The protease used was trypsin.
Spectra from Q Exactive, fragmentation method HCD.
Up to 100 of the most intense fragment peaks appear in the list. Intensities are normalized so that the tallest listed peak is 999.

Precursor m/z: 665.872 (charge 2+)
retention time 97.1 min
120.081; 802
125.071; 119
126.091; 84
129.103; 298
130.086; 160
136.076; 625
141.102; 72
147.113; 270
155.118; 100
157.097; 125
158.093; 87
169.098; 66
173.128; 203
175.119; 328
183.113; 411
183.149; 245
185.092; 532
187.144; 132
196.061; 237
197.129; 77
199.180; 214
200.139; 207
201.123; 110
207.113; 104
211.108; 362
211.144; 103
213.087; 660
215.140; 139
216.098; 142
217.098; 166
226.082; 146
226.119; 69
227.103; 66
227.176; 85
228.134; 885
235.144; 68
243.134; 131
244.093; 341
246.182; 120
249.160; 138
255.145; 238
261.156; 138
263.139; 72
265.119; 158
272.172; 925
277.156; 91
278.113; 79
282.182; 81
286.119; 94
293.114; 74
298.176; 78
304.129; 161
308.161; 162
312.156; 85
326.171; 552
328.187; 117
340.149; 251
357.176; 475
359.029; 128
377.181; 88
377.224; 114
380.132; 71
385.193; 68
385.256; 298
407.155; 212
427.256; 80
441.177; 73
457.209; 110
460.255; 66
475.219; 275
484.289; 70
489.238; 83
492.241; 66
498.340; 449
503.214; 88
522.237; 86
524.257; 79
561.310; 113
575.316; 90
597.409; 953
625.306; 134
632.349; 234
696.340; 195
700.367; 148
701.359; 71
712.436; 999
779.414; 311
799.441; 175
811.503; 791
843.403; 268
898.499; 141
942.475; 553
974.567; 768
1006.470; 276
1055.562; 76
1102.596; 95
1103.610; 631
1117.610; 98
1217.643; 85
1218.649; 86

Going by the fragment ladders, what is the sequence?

Taking the precursor at m/z 665.872 with its charge of 2+, we get a neutral mass of 1329.729 Da.

The y series goes from the C-terminus, and its starting value is water plus a proton (19.018):
y1 175.119: +156.101 = R
y2 272.172: +97.053 = P
y3 385.256: +113.084 = L/I
y4 498.340: +113.084 = L/I
y5 597.409: +99.069 = V
y6 712.436: +115.027 = D
y7 811.503: +99.067 = V
y8 974.567: +163.064 = Y
y9 1103.610: +129.043 = E
y10 1217.643: +114.033 = N
Last y ion to MH+: 113.09 = L/I

Stepping through the b ions from the N-terminus, beginning from a proton (1.007):
b2 228.134: +227.127 = a gap that fits A + R, or L/I + N, or Q + V (order open)
b3 357.176: +129.042 = E

LNEYVDVLIPR matches; calculated mass 1329.729 Da. Note that the steps do not separate L from I.

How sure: near certain
Fragment assignments:
| m/z | ion |
|---|---|
| 136.076 | Imm-Y |
| 158.093 | y1-NH3 |
| 175.119 | y1 |
| 183.149 | IP-CO internal |
| 199.180 | LI-CO internal |
| 200.139 | a2 |
| 211.108 | b2-NH3 |
| 211.144 | IP internal |
| 216.098 | NE-CO internal |
| 226.082 | NE-H2O internal |
| 227.176 | LI internal |
| 228.134 | b2 |
| 235.144 | YV-CO internal |
| 244.093 | NE internal |
| 255.145 | y2-NH3 |
| 263.139 | YV internal |
| 265.119 | EY-CO internal |
| 272.172 | y2 |
| 293.114 | EY internal |
| 328.187 | DVL internal |
| 340.149 | b3-NH3 |
| 357.176 | b3 |
| 385.256 | y3 |
| 407.155 | NEY internal |
| 427.256 | VDVL internal |
| 498.340 | y4 |
| 503.214 | b4-NH3 |
| 597.409 | y5 |
| 712.436 | y6 |
| 811.503 | y7 |
| 974.567 | y8 |
| 1103.610 | y9 |
| 1217.643 | y10 |
| 1218.649 | y10 isotope |
Probably mixed in: DPIYFATM[+15.9949]MVK (2+, m/z 666.32): y1 147.113, b2 213.087, y2 246.182, b3 326.171, y3 377.224, b4 489.238, y4 524.257, y5 625.306, y6 696.340, y8 1006.470